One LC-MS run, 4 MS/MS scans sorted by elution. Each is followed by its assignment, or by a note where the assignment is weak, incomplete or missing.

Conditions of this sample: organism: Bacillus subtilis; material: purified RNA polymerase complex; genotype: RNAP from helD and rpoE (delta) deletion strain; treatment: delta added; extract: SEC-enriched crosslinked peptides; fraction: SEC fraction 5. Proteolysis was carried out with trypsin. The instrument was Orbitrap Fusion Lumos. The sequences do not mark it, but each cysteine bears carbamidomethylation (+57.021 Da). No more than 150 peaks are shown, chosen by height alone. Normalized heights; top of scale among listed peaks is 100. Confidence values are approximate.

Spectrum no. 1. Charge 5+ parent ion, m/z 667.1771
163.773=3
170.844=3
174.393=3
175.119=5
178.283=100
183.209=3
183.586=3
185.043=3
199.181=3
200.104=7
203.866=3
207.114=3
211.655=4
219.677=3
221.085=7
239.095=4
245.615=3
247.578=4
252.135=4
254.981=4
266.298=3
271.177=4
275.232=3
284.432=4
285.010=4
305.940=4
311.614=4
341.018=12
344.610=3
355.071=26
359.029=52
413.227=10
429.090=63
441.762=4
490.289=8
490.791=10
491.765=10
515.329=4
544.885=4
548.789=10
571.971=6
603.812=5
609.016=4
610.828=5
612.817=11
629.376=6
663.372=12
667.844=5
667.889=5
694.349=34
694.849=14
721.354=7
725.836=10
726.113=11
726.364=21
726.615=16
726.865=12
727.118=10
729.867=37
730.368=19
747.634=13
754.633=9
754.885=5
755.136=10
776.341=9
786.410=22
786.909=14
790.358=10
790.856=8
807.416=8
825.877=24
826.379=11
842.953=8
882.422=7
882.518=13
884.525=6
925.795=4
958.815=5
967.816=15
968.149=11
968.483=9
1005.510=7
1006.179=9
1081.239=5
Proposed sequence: none found

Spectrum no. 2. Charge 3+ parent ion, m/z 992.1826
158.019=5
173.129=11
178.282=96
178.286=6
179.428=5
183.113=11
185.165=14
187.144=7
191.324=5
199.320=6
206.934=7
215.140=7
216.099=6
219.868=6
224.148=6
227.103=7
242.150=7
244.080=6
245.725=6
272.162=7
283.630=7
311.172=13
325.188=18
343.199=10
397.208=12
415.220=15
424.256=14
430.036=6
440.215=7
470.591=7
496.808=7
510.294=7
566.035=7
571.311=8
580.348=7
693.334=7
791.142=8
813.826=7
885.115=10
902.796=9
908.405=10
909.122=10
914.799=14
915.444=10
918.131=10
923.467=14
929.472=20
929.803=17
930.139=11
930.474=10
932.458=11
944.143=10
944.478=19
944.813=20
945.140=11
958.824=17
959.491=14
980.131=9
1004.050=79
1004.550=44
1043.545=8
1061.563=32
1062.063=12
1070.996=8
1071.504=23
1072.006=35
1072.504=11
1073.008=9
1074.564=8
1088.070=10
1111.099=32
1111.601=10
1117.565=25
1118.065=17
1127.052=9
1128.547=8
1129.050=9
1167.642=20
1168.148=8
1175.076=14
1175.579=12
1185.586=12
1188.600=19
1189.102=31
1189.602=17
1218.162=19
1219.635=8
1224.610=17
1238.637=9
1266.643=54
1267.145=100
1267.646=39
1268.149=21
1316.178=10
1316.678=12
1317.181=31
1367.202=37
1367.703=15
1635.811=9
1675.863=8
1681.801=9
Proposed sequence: not identified

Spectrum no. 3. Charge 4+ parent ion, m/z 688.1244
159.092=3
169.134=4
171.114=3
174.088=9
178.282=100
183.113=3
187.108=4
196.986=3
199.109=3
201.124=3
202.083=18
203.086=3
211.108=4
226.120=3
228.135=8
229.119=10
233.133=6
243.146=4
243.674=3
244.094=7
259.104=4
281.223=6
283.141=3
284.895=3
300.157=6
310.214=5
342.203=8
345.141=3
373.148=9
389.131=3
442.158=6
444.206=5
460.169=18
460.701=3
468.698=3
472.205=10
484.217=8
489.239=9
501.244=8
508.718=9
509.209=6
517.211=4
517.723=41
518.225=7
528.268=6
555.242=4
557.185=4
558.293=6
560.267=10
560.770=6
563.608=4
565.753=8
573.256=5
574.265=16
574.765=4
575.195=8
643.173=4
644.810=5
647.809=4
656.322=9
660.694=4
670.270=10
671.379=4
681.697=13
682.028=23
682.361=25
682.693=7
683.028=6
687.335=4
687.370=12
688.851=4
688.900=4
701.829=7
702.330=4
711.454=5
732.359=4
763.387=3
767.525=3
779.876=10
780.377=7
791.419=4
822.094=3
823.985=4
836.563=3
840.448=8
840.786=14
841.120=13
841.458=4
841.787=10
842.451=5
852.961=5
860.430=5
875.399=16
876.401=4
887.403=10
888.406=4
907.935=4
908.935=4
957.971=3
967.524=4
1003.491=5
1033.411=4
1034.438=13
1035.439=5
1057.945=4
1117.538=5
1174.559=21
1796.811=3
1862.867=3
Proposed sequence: AVLNLVLLVGAQGVNGGGWAHYVGQEK (weak, 45%) or AVLNIVLLVGAQGVNGGGWAHYVGQEK (weak, 45%)
Leucine and isoleucine cannot be told apart here.
Peak annotations, assuming the first:
  860.430 y7
  1117.538 y9
  1174.559 y10
  644.810 y12++
  701.829 y13++
  501.244 y14+++
  779.876 y15++
  907.935 y18++
  171.114 b2
  836.563 b8
  444.206 y4-NH3
  159.092 imm. W
  702.330 y13++ isotope
  780.377 y15++ isotope

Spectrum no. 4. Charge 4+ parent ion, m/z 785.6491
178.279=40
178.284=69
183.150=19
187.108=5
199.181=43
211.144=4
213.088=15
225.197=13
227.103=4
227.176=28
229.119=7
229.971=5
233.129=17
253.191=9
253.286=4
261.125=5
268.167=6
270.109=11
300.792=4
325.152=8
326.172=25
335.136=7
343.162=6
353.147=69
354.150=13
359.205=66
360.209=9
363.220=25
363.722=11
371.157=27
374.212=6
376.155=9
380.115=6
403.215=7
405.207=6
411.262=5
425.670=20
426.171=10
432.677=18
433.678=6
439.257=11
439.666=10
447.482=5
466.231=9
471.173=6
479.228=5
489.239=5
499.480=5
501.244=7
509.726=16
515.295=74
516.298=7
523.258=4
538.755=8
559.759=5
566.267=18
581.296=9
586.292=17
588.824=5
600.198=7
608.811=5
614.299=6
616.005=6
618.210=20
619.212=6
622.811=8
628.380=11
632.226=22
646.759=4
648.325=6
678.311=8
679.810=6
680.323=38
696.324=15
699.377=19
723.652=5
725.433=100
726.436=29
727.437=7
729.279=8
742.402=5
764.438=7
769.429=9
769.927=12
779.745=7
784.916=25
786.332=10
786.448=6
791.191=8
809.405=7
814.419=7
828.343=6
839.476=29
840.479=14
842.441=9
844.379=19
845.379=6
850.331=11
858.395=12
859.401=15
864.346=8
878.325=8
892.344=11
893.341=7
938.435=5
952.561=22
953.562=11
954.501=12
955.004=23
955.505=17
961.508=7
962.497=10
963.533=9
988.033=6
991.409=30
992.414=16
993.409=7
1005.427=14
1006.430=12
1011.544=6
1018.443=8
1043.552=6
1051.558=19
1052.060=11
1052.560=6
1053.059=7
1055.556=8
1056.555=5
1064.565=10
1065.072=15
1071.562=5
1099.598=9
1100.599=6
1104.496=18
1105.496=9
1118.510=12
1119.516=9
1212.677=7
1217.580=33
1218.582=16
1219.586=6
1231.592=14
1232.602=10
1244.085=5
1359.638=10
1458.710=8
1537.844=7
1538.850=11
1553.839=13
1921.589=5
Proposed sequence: IVPEEDMSYLPDGRPIDIM[Oxidation]LNPLGVPSR (strong, 90%)
Peak annotations:
  359.205 y3
  515.295 y5
  628.380 y6
  725.433 y7
  363.220 y7++
  839.476 y8
  952.561 y9
  1099.598 y10
  1212.677 y11
  1537.844 y14
  769.429 y14++
  439.257 b4
  411.262 a4
  268.167 PLG internal
  270.109 PDG internal
  326.172 VPE internal
  374.212 IM[Oxidation]L internal
  376.155 DIM[Oxidation] internal
  471.173 PEED internal
  489.239 YLPD internal
  586.292 PIDIM[Oxidation] internal
  699.377 PIDIM[Oxidation]L internal
  360.209 y3 isotope
  363.722 y7++ isotope
  516.298 y5 isotope
  726.436 y7 isotope
  727.437 y7 2nd isotope
  769.927 y14++ isotope
  840.479 y8 isotope
  953.562 y9 isotope
  1100.599 y10 isotope
  1538.850 y14 isotope